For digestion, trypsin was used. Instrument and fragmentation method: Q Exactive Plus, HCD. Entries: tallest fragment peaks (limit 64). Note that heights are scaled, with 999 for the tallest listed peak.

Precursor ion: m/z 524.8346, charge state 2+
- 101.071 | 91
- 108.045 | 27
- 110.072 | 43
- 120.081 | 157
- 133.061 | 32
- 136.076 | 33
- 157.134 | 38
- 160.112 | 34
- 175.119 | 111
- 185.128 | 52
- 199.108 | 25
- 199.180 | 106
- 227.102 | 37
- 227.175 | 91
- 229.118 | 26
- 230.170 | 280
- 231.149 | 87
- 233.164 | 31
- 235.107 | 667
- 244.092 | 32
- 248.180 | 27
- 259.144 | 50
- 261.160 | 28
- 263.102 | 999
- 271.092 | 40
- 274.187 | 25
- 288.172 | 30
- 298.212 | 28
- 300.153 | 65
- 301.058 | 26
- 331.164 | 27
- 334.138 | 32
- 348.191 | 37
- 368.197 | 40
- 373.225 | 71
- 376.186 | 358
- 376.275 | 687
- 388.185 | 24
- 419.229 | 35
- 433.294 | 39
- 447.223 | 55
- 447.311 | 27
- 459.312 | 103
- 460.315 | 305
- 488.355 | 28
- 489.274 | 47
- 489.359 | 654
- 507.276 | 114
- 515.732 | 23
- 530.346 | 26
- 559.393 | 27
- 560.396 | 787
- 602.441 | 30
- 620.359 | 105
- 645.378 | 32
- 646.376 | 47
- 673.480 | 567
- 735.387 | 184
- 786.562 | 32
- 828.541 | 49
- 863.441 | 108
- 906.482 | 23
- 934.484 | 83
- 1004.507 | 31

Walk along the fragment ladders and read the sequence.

The 2+ precursor ion, m/z 524.8346, has neutral mass 1047.655 Da.

y series, read from the C-terminus, beginning at water plus a proton (19.018):
y1 376.275: +357.257 = K(+229.16)
y2 489.359: +113.084 = L/I
y3 560.396: +71.037 = A
y4 673.480: +113.084 = L/I
y5 786.562: +113.082 = L/I
Gap from the last y ion to MH+: 262.10 = a gap consistent with D + F, or M + M

b ladder as read from the N-terminus, with a proton (1.007) as the base:
b2 263.102: +262.095 = a gap consistent with D + F, or M + M
b3 376.186: +113.084 = L/I
b4 489.274: +113.088 = L/I
Last b -> MH+ - H2O (whole peptide): 541.38 = a gap, left open

That gives [262.095]LLALK[TMT6plex]; these steps do not settle the rest. Mass does not tell L from I, so L stands for either.

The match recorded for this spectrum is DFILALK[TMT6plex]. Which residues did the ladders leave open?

DF accounts for the 262.095 gap (calc. 262.095).
The peptide's calculated mass is 1047.653 Da.

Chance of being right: 0.95
Fragment matches:
376.275  y1
489.359  y2
560.396  y3
673.480  y4
786.562  y5
263.102  b2
376.186  b3
489.274  b4
235.107  a2
348.191  a3
157.134  int. LA-28
185.128  int. LA
199.180  int. IL-28
227.175  int. IL
233.164  int. FI-28
261.160  int. FI
298.212  int. ILA
120.081  Imm-F
230.170  intact tag